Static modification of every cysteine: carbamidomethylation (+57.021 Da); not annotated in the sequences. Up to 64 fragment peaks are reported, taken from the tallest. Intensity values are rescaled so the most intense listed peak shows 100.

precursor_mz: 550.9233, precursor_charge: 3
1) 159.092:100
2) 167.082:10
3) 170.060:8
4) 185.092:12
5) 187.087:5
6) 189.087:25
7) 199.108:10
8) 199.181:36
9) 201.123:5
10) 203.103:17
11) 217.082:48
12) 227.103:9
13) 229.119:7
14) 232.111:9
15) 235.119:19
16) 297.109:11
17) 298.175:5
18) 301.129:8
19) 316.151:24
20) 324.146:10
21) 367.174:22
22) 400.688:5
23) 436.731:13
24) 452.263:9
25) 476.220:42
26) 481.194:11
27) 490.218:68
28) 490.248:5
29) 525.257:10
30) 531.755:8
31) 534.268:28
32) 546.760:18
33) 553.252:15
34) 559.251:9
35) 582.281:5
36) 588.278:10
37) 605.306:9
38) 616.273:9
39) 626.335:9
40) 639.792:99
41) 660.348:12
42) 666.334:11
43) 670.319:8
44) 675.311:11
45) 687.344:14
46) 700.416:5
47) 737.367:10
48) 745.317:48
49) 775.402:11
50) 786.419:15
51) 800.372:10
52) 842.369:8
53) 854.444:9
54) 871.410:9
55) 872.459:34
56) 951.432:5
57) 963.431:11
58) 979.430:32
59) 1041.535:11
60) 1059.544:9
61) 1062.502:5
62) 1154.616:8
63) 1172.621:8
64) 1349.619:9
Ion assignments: 559.251 y_5 | 217.082 b_2 +SE | 316.151 b_3 +V | 616.273 b_5 +YH | 745.317 b_6 +E | 842.369 b_7 +P | 979.430 b_8 +H | 490.218 b_8²⁺ | 546.760 b_9²⁺ +I | 582.281 b_10²⁺ +A | 639.792 b_11²⁺ +D | 1349.619 b_12 +A | 675.311 b_12²⁺ | 189.087 a_2 | 588.278 a_5 | 951.432 a_8 | 199.108 internal EP-CO | 201.123 internal EV-CO | 227.103 internal EP | 229.119 internal EV | 235.119 internal PH | 301.129 internal YH | 534.268 internal PHIAD | 605.306 internal PHIADA | 159.092 imm W
Candidates, best first:
1) SEVYHEPHIADAWP (0.99)
Modified residues: none; Calculated monoisotopic mass: 1649.7474 Da; Precursor error: +0.4 ppm; Cleavages seen: 10 of 13; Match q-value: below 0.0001; Protein: Multifunctional procollagen lysine hydroxylase and glycosyltransferase LH3 (Plod3, Q9R0E1); Residues: 338-351; Organism: Mus musculus; Order not shown by the fragments: S1-E2, Y4-H5, W13-P14

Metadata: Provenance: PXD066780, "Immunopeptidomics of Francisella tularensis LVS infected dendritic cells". No protease step here; the peptides were measured undigested. The instrument was Q Exactive.